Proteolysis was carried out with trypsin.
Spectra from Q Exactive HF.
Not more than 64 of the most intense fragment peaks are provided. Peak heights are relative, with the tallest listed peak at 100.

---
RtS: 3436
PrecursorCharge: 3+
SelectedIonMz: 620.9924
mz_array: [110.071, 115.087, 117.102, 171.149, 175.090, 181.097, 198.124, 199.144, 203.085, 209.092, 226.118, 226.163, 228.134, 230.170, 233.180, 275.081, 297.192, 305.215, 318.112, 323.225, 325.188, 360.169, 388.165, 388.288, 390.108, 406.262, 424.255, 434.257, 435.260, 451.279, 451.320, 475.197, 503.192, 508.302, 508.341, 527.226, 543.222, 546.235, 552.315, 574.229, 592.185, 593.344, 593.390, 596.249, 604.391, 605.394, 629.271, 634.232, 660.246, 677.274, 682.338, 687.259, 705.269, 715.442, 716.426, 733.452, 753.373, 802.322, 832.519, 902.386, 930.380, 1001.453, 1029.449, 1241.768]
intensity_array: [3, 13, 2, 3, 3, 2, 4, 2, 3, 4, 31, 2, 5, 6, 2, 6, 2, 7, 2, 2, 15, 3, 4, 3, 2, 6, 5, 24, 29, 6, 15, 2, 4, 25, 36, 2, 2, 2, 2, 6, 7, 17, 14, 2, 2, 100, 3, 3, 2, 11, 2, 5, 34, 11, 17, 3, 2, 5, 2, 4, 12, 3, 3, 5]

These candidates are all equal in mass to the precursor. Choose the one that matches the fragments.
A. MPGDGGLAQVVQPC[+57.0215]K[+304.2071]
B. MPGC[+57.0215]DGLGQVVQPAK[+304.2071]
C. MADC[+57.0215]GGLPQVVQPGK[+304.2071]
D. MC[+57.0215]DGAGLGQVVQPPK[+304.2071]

Best fit: C
Match counts for b and y ions: 2 for A, 2 for B, 13 for C and 4 for D.

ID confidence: 0.99
Fragment ions:
605.394	y3
508.341	y2
705.269	b7
226.118	internal PQ
716.426	y4-NH3
451.320	y1
325.188	internal PQV
930.380	b9
715.442	y4-H2O
677.274	a7
592.185	b6
305.215	whole tag
275.081	internal C[+57.0215]GG
228.134	internal QV
687.259	b7-H2O
802.322	b8
424.255	internal PQVV
198.124	internal PQ-CO
388.165	internal C[+57.0215]GGL
902.386	a9
171.149	internal VV-CO
175.090	a2
733.452	y4
1029.449	b10
203.085	b2
1001.453	a10
390.108	internal DC[+57.0215]GG
832.519	y5
318.112	b3
226.163	y1^2+
199.144	internal VV
552.315	internal PQVVQ